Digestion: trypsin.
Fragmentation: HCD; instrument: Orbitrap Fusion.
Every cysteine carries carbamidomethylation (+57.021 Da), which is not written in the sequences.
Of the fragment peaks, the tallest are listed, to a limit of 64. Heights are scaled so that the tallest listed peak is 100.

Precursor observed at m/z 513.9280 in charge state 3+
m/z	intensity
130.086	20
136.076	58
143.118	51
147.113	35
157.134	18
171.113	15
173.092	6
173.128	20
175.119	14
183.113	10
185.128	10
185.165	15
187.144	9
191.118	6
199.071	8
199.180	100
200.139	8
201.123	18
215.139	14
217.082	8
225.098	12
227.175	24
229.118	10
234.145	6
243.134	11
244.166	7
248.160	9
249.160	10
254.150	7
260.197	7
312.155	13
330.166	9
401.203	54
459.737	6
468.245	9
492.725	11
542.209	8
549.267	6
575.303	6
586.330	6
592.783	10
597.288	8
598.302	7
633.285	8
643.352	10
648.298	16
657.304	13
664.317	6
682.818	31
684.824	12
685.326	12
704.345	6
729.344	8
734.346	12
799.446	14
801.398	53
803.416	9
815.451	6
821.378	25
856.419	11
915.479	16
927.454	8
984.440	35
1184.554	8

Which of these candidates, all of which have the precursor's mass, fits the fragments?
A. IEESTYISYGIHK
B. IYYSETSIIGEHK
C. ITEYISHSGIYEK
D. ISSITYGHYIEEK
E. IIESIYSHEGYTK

IIESIYSHEGYTK (E). b and y ions matched in the spectrum: 2 for A, 1 for B, 2 for C, 2 for D and 13 for E.

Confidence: 0.99
Fragment assignments: 147.113 (y1 +K), 248.160 (y2 +T), 468.245 (y4 +GY), 597.288 (y5 +E), 734.346 (y6 +H), 821.378 (y7 +S), 984.440 (y8 +Y), 492.725 (y8++), 549.267 (y9++ +I), 1184.554 (y10 +S), 592.783 (y10++), 657.304 (y11++ +E), 227.175 (b2 +II), 130.086 (y1-NH3), 648.298 (y11-H2O++), 199.180 (a2), 312.155 (IES-H2O internal), 330.166 (IES internal), 136.076 (imm(Y))